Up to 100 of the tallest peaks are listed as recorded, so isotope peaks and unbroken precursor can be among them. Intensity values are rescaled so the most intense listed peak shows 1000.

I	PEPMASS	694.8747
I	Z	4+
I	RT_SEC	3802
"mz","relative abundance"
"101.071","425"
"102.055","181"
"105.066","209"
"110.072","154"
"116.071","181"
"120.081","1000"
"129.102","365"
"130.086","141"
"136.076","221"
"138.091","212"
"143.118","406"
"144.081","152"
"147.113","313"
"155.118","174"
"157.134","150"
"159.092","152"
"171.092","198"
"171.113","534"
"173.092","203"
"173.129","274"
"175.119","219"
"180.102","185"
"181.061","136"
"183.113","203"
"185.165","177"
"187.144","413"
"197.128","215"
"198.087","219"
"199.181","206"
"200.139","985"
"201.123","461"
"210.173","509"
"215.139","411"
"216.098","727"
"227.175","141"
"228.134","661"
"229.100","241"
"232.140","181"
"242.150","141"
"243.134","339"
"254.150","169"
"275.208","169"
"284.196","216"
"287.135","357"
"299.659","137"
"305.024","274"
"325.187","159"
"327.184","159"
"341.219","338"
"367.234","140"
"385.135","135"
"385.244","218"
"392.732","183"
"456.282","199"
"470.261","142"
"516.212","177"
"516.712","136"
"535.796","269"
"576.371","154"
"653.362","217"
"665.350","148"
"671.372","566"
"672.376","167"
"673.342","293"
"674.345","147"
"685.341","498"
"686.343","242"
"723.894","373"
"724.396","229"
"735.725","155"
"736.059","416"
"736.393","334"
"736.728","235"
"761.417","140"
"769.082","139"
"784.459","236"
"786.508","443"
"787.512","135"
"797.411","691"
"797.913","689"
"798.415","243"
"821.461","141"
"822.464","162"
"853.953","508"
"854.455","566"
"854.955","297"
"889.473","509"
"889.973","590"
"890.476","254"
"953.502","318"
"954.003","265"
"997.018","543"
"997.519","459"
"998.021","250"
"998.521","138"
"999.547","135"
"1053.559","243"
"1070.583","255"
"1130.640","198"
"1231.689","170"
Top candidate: LGLTASQISQALM(ox)SQTSQEPLTTVKK (high)
Elemental formula: C118H206N32O42S
Precursor mass error: +0.3 ppm
Matched intensity: 47%
Backbone bonds with an ion: 17 of 25
Neutral mass: 2775.470 Da
Ions assigned: 101.071: imm(Q), 102.055: imm(E), 129.102: y1-H2O+, 130.086: y1-NH3+, 143.118: a2+, 147.113: y1+, 171.113: b2+, 275.208: y2+, 284.196: b3+, 287.135: internal-ASQ, 367.234: b4-H2O+, 385.244: b4+, 456.282: b5+, 576.371: y5+, 653.362: b7-H2O+, 671.372: b7+, 672.376: b7+ M+1, 723.894: y13++, 724.396: y13++ M+1, 784.459: b8+, 786.508: y7+, 787.512: y7+ M+1, 797.411: y14++, 797.913: y14++ M+1, 798.415: y14++ M+2, 853.953: y15++, 854.455: y15++ M+1, 854.955: y15++ M+2, 889.473: y16++, 889.973: y16++ M+1, 890.476: y16++ M+2, 953.502: y17++, 954.003: y17++ M+1, 997.018: y18++, 997.519: y18++ M+1, 998.021: y18++ M+2, 998.521: y18++ M+3, 999.547: b10+, 1053.559: y19++, 1070.583: b11+, 1130.640: y10+, 1231.689: y11+

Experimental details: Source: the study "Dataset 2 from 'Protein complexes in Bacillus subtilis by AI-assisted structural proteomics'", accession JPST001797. Sample origin: Bacillus subtilis subsp. subtilis str. 168. Digestion: trypsin. The instrument used was Q Exactive HF.